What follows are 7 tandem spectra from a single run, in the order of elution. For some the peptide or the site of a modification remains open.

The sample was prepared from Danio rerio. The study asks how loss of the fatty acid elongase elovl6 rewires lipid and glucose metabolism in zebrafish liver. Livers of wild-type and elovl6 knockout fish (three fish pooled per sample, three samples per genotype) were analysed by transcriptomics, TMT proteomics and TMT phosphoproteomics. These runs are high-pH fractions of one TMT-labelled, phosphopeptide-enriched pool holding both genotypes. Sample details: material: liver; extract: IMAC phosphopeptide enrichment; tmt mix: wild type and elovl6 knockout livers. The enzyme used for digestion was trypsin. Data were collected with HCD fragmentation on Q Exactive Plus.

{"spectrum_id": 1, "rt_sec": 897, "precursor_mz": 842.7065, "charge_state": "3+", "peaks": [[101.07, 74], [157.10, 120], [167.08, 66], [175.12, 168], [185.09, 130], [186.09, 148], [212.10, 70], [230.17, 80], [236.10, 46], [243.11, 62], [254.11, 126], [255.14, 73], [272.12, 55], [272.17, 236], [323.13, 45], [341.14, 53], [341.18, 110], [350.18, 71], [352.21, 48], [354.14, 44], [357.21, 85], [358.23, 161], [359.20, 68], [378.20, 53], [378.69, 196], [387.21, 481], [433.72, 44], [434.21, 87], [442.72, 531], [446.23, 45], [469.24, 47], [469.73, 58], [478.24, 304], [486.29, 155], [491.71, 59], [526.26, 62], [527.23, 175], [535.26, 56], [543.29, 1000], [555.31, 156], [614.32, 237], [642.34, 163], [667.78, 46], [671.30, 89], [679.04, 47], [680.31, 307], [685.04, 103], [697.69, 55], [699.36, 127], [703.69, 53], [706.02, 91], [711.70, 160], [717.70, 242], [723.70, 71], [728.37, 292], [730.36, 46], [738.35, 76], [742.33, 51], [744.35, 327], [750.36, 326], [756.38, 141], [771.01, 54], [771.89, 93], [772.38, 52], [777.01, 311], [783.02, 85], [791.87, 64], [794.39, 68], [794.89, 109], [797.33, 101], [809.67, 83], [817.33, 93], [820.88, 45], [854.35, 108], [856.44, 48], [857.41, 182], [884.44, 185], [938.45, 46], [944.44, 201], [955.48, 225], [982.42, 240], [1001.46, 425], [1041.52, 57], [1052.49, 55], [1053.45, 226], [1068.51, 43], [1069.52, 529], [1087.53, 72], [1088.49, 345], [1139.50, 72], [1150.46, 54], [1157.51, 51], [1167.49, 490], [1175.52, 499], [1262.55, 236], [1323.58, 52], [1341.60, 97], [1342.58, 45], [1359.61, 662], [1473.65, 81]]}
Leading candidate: [TMT6plex]-QQS[Phospho]SGGQANPSSSGSENAPSSPR (85%); else [TMT6plex]-QQSS[Phospho]GGQANPSSSGSENAPSSPR (10%)
Localization is not certain.
Molecular formula: C93[13C]4H158N32[15N]O44P
Calculated monoisotopic mass: 2525.0983 Da
Backbone bonds with an ion: 20 of 22
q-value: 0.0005
Protein: FHF complex subunit HOOK-interacting protein 1B (fhip1b, B0V207)
Order not shown by the fragments: S3-G5
What each peak is under the best match:
175.12,y1
272.17,y2
359.20,y3
446.23,y4
543.29,y5
614.32,y6
728.37,y7
857.41,y8
944.44,y9
1001.46,y10
1088.49,y11
1175.52,y12
1262.55,y13
1359.61,y14
680.31,y14++
1473.65,y15
358.23,b1
486.29,b2
797.33,b5
854.35,b6
982.42,b7
1053.45,b8
1167.49,b9
255.14,y2-NH3
526.26,y5-NH3
1157.51,y12-H2O
1341.60,y14-H2O
1342.58,y14-NH3
671.30,y14-H2O++
555.31,b3-H3PO4
642.34,b4-H3PO4
699.36,b5-H3PO4
756.38,b6-H3PO4
884.44,b7-H3PO4
955.48,b8-H3PO4
1069.52,b9-H3PO4
1150.46,b9-NH3
1139.50,a9
157.10,internal PS-CO
167.08,internal PS-H2O
185.09,internal PS
186.09,internal GQ
212.10,internal NP
243.11,internal GGQ
254.11,internal PSS-H2O
272.12,internal PSS
101.07,immonium Q
230.17,cleaved tag

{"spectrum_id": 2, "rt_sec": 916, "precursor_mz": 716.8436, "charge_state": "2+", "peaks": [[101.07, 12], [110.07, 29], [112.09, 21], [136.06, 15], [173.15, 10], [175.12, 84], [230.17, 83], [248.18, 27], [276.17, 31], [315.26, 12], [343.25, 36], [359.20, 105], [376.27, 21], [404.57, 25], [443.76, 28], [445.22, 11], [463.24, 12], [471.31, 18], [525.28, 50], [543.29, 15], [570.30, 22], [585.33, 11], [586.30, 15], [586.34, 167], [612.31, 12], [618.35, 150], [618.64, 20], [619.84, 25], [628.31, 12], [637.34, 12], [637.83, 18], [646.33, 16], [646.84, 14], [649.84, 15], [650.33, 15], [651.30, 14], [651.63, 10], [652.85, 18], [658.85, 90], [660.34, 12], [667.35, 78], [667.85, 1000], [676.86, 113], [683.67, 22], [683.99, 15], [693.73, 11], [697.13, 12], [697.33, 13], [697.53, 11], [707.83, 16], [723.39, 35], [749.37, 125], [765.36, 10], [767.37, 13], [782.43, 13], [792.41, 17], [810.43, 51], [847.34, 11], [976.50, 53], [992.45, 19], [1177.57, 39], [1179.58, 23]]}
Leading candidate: [TMT6plex]-LQDHSPS[Phospho]PSR (90%); else [TMT6plex]-LQDHS[Phospho]PSPSR (5%)
Localization is not certain.
Molecular formula: C54[13C]4H95N17[15N]O22P
Calculated monoisotopic mass: 1431.6710 Da
Backbone bonds with an ion: 7 of 9
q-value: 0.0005
Protein: Tight junction protein ZO-2b isoform X1 (tjp2b, A0AB32U188)
Order not shown by the fragments: P6-S7, P8-S9
What each peak is under the best match:
175.12,y1
359.20,y3
847.34,y7
343.25,b1
471.31,b2
586.34,b3
723.39,b4
810.43,b5
525.28,y5-H3PO4
612.31,y6-H3PO4
749.37,y7-H3PO4
992.45,y9-H3PO4
792.41,b5-H2O
976.50,b7-H3PO4
315.26,a1
782.43,a5
667.85,parent-H3PO4++
707.83,parent-H2O++
101.07,immonium Q
110.07,immonium H
112.09,immonium R-NH3
230.17,cleaved tag

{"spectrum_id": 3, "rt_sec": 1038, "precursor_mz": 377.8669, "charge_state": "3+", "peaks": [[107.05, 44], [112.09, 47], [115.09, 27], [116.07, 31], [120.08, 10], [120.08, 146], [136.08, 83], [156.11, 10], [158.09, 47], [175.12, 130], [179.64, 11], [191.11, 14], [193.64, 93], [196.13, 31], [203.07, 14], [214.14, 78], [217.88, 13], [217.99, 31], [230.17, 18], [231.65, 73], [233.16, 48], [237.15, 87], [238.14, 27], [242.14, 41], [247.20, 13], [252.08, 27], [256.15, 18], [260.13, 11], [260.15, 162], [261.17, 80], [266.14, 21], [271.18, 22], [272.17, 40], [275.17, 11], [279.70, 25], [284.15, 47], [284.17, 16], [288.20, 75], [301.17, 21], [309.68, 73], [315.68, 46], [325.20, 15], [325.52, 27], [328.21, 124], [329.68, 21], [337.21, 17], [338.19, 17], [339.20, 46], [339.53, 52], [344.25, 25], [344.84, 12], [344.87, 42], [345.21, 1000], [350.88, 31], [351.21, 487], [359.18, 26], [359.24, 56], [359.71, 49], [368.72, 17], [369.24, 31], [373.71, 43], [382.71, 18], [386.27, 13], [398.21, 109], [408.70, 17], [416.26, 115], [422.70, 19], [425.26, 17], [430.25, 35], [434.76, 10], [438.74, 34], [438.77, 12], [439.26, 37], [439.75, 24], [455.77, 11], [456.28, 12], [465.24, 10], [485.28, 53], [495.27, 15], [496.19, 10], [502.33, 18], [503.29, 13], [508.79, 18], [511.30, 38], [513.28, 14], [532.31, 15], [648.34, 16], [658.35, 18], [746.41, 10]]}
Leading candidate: [TMT6plex]-RYS[Phospho]GALR (99%)
Molecular formula: C43[13C]4H80N14[15N]O15P
Calculated monoisotopic mass: 1130.5800 Da
Backbone bonds with an ion: 6 of 6
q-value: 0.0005
Protein: Ubiquitin carboxyl-terminal hydrolase (usp14, Q803B3)
Order not shown by the fragments: none
What each peak is:
175.12,y1
288.20,y2
359.24,y3
416.26,y4
386.27,b1
193.64,b1++
275.17,b2++
422.70,b5++
158.09,y1-NH3
271.18,y2-NH3
485.28,y5-H3PO4
648.34,y6-H3PO4
532.31,b2-NH3
309.68,b3-H3PO4++
338.19,b4-H3PO4++
746.41,b5-H3PO4
373.71,b5-H3PO4++
430.25,b6-H3PO4++
345.21,parent-H3PO4+++
112.09,immonium R-NH3
136.08,immonium Y
230.17,cleaved tag

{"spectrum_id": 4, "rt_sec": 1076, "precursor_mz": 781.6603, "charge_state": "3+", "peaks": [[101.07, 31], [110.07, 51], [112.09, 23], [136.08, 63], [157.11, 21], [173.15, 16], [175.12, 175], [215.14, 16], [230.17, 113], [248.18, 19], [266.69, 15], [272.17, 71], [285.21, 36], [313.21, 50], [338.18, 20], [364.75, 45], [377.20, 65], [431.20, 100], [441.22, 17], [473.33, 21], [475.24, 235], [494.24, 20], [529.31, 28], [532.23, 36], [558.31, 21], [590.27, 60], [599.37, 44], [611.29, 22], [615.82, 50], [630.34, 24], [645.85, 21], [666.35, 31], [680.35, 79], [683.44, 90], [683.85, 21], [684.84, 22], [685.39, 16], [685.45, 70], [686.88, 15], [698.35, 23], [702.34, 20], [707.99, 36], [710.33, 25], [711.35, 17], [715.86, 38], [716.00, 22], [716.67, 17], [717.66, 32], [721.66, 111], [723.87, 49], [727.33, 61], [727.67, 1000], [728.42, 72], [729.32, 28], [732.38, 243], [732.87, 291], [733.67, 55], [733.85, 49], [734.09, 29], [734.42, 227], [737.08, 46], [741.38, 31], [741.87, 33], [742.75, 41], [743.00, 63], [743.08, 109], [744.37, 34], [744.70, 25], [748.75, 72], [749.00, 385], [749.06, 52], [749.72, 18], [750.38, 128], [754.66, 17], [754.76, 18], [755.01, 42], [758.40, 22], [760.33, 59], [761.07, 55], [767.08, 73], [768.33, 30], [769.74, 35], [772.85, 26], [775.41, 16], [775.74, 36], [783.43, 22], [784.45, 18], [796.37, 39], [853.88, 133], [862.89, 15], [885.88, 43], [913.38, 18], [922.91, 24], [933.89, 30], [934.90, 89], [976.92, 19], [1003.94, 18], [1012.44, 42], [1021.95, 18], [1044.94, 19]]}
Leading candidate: [TMT6plex]-M[Oxidation]PGYQYQS[Phospho]SDRDDHYR (70%); else [TMT6plex]-M[Oxidation]PGYQYQSS[Phospho]DRDDHYR (15%); else anything else (15%)
Localization is not certain.
Protein: Protein transport protein Sec16B isoform X1 (sec16b, A0A8N7TCU0)
What each peak is under the best match:
175.12,y1
338.18,y2
475.24,y3
590.27,y4
431.20,y6++
532.23,y8++
377.20,b1
157.11,y1-H2O
934.90,y15-H3PO4++
630.34,b4-CH4SO
758.40,b5-CH4SO
885.88,b13-H3PO4++
749.00,parent-H3PO4+++
760.33,parent-CH4SO+++
101.07,immonium Q
110.07,immonium H
112.09,immonium R-NH3
136.08,immonium Y
230.17,cleaved tag

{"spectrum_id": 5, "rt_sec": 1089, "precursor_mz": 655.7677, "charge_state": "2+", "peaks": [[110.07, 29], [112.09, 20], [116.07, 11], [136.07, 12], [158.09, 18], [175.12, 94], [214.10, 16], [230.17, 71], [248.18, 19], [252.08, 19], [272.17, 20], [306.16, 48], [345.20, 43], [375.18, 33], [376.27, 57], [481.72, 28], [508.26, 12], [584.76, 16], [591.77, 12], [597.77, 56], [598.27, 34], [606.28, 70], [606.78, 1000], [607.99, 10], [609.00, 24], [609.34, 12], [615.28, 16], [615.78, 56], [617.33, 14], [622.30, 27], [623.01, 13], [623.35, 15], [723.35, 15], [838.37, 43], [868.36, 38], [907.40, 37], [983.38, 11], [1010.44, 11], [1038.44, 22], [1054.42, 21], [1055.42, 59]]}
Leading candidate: [TMT6plex]-DYNTDS[Phospho]MR (99%)
Molecular formula: C47[13C]4H81N13[15N]O22PS
Calculated monoisotopic mass: 1309.5213 Da
Backbone bonds with an ion: 7 of 7
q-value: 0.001
Protein: Ankyrin-3 isoform X1 (ank3b, A0AC58GX00)
Order not shown by the fragments: none
What each peak is:
175.12,y1
306.16,y2
345.20,b1
508.26,b2
622.30,b3
723.35,b4
838.37,b5
158.09,y1-NH3
375.18,y3-H3PO4
868.36,y7-H3PO4
907.40,b6-H3PO4
1038.44,b7-H3PO4
606.78,parent-H3PO4++
112.09,immonium R-NH3
136.07,immonium Y
230.17,cleaved tag

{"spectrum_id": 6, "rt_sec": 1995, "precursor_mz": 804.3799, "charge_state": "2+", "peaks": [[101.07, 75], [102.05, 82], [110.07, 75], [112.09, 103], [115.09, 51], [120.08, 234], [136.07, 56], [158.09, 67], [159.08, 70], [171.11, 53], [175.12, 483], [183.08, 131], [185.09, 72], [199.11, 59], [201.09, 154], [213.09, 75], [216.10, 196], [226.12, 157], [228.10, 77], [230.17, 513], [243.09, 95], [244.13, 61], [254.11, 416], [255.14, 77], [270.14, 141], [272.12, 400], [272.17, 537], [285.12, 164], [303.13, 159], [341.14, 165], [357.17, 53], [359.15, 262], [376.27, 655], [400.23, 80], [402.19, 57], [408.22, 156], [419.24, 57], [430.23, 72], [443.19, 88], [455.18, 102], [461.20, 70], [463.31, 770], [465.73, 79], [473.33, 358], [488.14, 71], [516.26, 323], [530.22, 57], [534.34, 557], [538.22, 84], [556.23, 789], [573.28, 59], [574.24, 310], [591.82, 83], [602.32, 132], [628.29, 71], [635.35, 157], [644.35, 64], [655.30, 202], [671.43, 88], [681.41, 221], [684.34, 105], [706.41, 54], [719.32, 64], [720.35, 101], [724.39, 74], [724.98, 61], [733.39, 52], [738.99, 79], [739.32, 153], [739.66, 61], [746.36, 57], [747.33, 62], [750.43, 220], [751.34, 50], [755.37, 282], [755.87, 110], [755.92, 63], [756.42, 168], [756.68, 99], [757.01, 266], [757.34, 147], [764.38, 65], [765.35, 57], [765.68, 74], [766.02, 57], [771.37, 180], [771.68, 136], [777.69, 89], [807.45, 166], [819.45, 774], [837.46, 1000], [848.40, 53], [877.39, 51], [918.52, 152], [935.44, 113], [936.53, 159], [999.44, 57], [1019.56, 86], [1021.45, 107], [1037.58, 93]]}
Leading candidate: [Acetyl]-ASASNTVSS[Phospho]FASK[TMT6plex] (98%)
Molecular formula: C62[13C]4H108N16[15N]O27P
Calculated monoisotopic mass: 1606.7443 Da
Backbone bonds with an ion: 10 of 12
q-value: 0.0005
Protein: Phosphatidylinositol 5-phosphate 4-kinase type-2 alpha (pip4k2aa, B3DJ34)
Order not shown by the fragments: A1-S2, N5-T6
What each peak is:
376.27,y1
463.31,y2
534.34,y3
681.41,y4
848.40,y5
935.44,y6
201.09,b2
272.12,b3
359.15,b4
574.24,b6
750.43,y5-H3PO4
837.46,y6-H3PO4
936.53,y7-H3PO4
1037.58,y8-H3PO4
183.08,b2-H2O
254.11,b3-H2O
341.14,b4-H2O
455.18,b5-H2O
556.23,b6-H2O
655.30,b7-H2O
244.13,a3
159.08,internal SA
216.10,internal NT
285.12,internal SNT-H2O
303.13,internal SNT
402.19,internal SNTV
120.08,immonium F
230.17,cleaved tag

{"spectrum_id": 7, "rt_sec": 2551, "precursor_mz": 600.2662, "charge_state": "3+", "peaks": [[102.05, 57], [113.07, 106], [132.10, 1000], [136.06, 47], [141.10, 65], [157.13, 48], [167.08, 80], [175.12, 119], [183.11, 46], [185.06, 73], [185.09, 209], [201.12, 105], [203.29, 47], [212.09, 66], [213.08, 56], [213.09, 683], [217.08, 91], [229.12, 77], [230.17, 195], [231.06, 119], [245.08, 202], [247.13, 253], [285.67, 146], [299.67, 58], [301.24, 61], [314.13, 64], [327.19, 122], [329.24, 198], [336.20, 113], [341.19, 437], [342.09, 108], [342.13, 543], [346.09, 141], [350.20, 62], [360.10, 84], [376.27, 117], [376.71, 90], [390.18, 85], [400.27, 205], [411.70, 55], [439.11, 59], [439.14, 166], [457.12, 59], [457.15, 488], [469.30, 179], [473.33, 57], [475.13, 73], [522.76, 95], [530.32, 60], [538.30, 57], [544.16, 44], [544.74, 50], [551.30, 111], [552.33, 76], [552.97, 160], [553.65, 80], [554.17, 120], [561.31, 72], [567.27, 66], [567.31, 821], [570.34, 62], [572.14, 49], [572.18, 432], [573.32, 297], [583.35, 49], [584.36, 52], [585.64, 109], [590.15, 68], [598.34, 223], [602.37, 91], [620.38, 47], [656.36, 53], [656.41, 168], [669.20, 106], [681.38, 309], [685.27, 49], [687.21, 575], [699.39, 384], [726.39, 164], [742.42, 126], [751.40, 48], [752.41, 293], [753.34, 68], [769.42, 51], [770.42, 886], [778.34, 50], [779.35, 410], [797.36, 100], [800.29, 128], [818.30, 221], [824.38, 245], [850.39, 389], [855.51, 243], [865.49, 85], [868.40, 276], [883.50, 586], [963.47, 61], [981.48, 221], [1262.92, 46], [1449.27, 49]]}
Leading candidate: [TMT6plex]-VAS[Phospho]ETALPDEDDDL (99%)
Molecular formula: C69[13C]4H117N15[15N]O34P
Calculated monoisotopic mass: 1797.7760 Da
Backbone bonds with an ion: 8 of 13
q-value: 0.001
Protein: GTP-binding nuclear protein Ran (ran, P79735)
Order not shown by the fragments: E4-T5, P8-D12
What each peak is:
132.10,y1
247.13,y2
818.30,y7
329.24,b1
400.27,b2
567.27,b3
797.36,b5
868.40,b6
981.48,b7
229.12,y2-H2O
800.29,y7-H2O
469.30,b3-H3PO4
598.34,b4-H3PO4
699.39,b5-H3PO4
779.35,b5-H2O
770.42,b6-H3PO4
850.39,b6-H2O
883.50,b7-H3PO4
963.47,b7-H2O
301.24,a1
342.09,internal DED-H2O
342.13,internal PDE
346.09,internal DDD
360.10,internal DED
457.15,internal PDED
475.13,internal DEDD
572.18,internal PDEDD
687.21,internal PDEDDD
102.05,immonium E
230.17,cleaved tag